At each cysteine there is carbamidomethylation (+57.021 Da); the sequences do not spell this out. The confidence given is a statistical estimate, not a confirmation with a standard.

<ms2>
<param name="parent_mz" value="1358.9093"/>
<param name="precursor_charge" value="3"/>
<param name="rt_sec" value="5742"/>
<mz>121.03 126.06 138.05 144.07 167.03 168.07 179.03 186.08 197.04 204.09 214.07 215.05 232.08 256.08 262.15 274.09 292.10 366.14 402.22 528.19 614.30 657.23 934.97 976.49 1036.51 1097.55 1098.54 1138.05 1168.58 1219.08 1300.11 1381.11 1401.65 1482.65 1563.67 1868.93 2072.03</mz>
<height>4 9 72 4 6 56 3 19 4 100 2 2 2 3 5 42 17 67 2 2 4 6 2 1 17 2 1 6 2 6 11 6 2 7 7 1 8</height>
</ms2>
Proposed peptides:
1) KLCPDCPLLAPLN(+2204.77)DSR selected as M+1 (prob. 90%)
Modified residues: an N-glycan of composition HexNAc4Hex5NeuAc2 on N13
Calculated monoisotopic mass: 4072.7009 Da
Bonds covered: 5 of 15
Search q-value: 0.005
Source protein: Alpha-2-HS-glycoprotein (AHSG, P12763)
Residues: 144-159
Matched peaks:
y2: 262.15
b3: 402.22
b5: 614.30
b9: 1097.55
b10: 1168.58
oxonium HexNAc fragment: 138.05
oxonium HexNAc fragment: 144.07
oxonium HexNAc-2H2O: 168.07
oxonium HexNAc-H2O: 186.08
oxonium HexNAc: 204.09
oxonium NeuAc-H2O: 274.09
oxonium NeuAc: 292.10
oxonium HexHexNAc: 366.14
oxonium Hex2HexNAc: 528.19
oxonium HexHexNAcNeuAc: 657.23
Y0^2+: 934.97
Y1^2+: 1036.51
Y2^2+: 1138.05
Y3^2+: 1219.08
Y4^2+: 1300.11
Y0: 1868.93
Y1: 2072.03

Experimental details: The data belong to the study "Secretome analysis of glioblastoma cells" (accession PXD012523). Sample from Homo sapiens. Protein digestion was performed with trypsin. Fragmentation was carried out by HCD, with Q Exactive as the instrument.